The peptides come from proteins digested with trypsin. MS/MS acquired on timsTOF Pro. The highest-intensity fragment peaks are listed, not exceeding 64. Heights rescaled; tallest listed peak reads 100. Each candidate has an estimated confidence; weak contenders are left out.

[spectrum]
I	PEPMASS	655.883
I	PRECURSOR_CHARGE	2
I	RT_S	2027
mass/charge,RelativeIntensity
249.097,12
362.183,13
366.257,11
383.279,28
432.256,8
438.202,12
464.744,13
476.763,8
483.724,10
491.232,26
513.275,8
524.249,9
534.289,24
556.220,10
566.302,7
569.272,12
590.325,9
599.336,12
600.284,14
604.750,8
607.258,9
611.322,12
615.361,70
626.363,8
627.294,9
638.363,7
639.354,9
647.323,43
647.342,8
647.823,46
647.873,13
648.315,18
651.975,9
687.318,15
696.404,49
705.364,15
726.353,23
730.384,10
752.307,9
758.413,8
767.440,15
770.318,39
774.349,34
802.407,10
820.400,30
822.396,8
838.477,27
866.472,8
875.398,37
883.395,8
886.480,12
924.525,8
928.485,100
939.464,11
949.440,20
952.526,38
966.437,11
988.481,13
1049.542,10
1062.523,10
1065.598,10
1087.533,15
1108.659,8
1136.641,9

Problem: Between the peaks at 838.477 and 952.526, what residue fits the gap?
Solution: The gap is 114.049, which matches asparagine (N), residue mass 114.043.

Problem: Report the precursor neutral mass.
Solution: It comes to 1309.751 Da, via (m/z − 1.00728) × 2.

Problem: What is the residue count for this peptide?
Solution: The peptide has 12 residues.

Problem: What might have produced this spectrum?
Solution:
* LLRPTDAANIAR, 0.99

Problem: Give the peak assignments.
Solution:
383.279	b3
464.744	y9(2+)
476.763	b9(2+)
534.289	y10-NH3(2+)
599.336	y11(2+)
615.361	y6
696.404	b6
730.384	y7
767.440	b7
838.477	b8
924.525	a9
928.485	y9
952.526	b9
1065.598	b10
1136.641	b11

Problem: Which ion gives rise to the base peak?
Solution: m/z 928.485 is assigned as y9, that is, the last 9 residues (PTDAANIAR), charge 1+.